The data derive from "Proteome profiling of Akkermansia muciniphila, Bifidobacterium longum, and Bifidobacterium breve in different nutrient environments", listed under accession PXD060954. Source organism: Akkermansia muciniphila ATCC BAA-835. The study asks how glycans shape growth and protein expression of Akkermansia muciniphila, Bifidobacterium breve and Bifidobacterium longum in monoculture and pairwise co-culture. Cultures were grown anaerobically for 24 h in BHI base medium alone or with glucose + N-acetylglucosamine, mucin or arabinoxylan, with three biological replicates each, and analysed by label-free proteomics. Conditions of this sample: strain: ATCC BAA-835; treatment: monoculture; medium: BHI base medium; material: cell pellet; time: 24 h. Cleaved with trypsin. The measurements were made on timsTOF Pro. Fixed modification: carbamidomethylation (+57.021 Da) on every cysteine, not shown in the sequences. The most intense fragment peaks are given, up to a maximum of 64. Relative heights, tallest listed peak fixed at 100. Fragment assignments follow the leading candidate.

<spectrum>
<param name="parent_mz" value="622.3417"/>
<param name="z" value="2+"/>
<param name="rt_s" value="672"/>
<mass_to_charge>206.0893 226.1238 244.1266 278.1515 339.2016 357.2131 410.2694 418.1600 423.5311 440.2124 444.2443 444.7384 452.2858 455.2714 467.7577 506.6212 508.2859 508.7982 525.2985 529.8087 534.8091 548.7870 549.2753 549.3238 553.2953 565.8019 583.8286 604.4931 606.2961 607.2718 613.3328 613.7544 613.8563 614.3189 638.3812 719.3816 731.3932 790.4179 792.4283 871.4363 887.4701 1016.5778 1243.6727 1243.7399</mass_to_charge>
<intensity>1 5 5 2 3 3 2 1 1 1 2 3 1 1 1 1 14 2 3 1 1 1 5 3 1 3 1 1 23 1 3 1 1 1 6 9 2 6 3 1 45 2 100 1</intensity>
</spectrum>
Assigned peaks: int(DK) (244.1266), b3-H2O+ (339.2016), b3+ (357.2131), y8++ (444.2443), y9++ (508.2859), b5+ (525.2985), y4+ (549.2753), y10++ (565.8019), y5+ (606.2961), prec-H2O++ (613.3328), b6+ (638.3812), y6+ (719.3816), y7+ (790.4179), y8+ (887.4701), prec+ (1243.6727)
Peptide candidates:
1. LDKPALGPNYR (prob. 99%)
Modifications: none | Error: -2.6 ppm | Explained intensity: 83% | Cleavages seen: 7 of 10 | Species: Akkermansia muciniphila